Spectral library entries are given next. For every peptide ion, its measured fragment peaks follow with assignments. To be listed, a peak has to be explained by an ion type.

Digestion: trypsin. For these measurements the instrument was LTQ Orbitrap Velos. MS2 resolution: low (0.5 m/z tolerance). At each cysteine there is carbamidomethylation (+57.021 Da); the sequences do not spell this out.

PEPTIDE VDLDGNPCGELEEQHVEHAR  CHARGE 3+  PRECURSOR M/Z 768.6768
443.3:0.04 <b4>
597.3:0.13 <b6-17>
598.3:0.03 <b6-17 M+1>
614.4:0.11 <b6>
615.4:0.04 <b6 M+1>
697.5:0.21 <y18^3>
846.2:1.00 <y14^2>
903.2:0.09 <y15^2>
931.7:0.26 <y16^2>
989.2:0.21 <y17^2>
1045.7:0.15 <y18^2>
Confidence: 99%